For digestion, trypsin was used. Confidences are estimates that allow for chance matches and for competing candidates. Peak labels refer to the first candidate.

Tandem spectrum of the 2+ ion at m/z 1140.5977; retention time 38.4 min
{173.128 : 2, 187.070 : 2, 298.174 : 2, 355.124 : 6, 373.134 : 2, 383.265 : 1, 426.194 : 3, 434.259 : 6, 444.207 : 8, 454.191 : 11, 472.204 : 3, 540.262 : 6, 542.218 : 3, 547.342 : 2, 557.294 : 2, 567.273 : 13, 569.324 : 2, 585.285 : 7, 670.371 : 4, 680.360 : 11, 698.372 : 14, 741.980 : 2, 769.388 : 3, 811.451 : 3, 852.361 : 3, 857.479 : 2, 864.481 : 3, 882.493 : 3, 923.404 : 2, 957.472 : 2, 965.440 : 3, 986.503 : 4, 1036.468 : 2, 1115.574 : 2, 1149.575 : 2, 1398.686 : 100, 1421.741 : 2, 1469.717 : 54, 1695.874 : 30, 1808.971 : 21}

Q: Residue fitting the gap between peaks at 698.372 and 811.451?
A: Gap 113.079: leucine or isoleucine (L/I), residue mass 113.084.

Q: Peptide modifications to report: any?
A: No, there is none to report.

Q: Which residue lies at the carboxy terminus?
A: Lysine (K).

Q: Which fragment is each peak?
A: y4 at 434.259; y5 +L at 547.342; y7 +YF at 857.479; y8 +E at 986.503; y9 +E at 1115.574; y11 +PW at 1398.686; y12 +A at 1469.717; y14 +LL at 1695.874; y15 +L at 1808.971; b2 +EG at 187.070; b4 +EG at 373.134; b5 +V at 472.204; b6 +L at 585.285; b7 +L at 698.372; b8 +L at 811.451; b9 +A at 882.493; b4-H2O at 355.124; b5-H2O at 454.191; b6-H2O at 567.273; b7-H2O at 680.360; b9-H2O at 864.481; a5 at 444.207; a6 at 557.294; a7 at 670.371; int. GVLL at 383.265; int. PWEE at 542.218

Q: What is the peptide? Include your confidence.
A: EGEGVLLLAPWEEYFLSSIK, 99%

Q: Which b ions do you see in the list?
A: b2, b4, b5, b6, b7, b8 and b9.

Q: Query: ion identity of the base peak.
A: That's y11 at m/z 1398.686, in other words the last 11 residues (PWEEYFLSSIK), charge 1+.

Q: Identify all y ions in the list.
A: y4, y5, y7, y8, y9, y11, y12, y14 and y15.

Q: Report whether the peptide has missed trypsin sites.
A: None were missed.